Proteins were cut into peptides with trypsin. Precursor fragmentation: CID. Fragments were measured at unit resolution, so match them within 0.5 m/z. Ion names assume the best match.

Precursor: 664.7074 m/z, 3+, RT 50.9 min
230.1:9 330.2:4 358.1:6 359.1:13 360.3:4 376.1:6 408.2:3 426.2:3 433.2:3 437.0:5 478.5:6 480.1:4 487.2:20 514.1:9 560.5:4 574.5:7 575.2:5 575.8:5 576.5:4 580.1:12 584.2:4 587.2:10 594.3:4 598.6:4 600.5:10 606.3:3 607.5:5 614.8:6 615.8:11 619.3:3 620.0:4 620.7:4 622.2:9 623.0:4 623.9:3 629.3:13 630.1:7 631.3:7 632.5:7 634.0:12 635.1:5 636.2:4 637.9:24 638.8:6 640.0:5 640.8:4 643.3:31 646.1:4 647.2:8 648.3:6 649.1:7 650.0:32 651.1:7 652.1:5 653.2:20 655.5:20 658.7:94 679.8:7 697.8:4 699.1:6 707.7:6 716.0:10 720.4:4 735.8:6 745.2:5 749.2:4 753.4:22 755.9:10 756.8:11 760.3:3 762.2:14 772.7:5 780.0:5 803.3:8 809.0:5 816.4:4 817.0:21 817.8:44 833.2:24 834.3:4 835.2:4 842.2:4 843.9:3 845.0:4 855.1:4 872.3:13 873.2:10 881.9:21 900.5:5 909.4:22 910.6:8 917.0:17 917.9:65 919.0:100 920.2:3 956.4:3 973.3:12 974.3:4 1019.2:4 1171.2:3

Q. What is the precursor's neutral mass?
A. 1991.100 Da; that is (m/z − 1.00728) times 3.

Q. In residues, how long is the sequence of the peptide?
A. The peptide has 13 residues.

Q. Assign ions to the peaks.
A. 359.1 -> y3 +PSR, 872.3 -> y6 +GVK[+229.1629], 973.3 -> y7 +T, 615.8 -> y9++ +AW, 679.8 -> y10++ +Q, 753.4 -> y11++ +F, 358.1 -> b1 +[+229.1629]-Q, 634.0 -> b3 +EF, 762.2 -> b4 +Q, 833.2 -> b5 +A, 909.4 -> b12++, 487.2 -> y7++ or b2, 580.1 -> y8++ or b8-H2O++, 817.8 -> y12++ or b10++, 658.7 -> p-H2O+++, 635.1 -> b3 isotope, 834.3 -> b5 isotope, 974.3 -> y7 isotope

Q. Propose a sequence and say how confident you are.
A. {"[+229.1629]-QEFQAWTGVK[+229.1629]PSR": "99%"}

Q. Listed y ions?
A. y3, y6, y7, y9, y10 and y11.

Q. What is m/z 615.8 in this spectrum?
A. The ion at m/z 615.8 is y9++, corresponding to the last 9 residues (AWTGVKPSR), charge 2+.

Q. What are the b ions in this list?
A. b1, b3, b4, b5 and b12.